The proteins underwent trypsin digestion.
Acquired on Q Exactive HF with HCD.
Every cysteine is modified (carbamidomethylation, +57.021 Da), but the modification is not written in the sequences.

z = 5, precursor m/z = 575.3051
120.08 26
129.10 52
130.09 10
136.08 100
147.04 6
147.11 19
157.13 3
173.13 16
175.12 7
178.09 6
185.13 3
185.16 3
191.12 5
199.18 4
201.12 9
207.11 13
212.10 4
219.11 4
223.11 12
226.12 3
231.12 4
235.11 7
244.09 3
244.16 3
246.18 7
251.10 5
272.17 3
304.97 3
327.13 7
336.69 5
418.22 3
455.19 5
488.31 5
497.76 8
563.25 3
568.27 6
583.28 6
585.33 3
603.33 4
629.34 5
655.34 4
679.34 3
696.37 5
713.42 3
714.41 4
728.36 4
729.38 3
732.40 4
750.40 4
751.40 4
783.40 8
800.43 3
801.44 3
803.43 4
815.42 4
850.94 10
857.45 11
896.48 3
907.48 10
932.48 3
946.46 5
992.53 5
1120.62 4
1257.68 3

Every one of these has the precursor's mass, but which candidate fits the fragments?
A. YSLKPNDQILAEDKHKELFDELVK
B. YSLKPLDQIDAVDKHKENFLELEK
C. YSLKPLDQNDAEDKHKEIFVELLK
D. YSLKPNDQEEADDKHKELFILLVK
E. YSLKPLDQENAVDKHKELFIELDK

Which one? A, YSLKPNDQILAEDKHKELFDELVK. Ion types: b and y; matched: 14 for A, 2 for B, 3 for C, 4 for D and 2 for E.

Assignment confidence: 0.99
Identified fragments: immonium F (120.08) | y1-H2O+ (129.10) | y1-NH3+ (130.09) | immonium Y (136.08) | y1+ (147.11) | int(LA-CO) (157.13) | int(SL-CO) (173.13) | int(LA) (185.13) | int(SL) (201.12) | int(PN) (212.10) | a2+ (223.11) | int(DQ) (244.09) | y2+ (246.18) | b2+ (251.10) | int(PND) (327.13) | int(PNDQ) (455.19) | y4+ (488.31) | int(PNDQI) (568.27) | y5-H2O+ (585.33) | y5+ (603.33) | y10++ (629.34) | y6-H2O+ (732.40) | y6+ (750.40) | y13++ (815.42) | y14++ (850.94) | y15++ (907.48) | b16-NH3++ (932.48) | b8+ (946.46) | y8+ (992.53) | y9+ (1120.62) | y10+ (1257.68)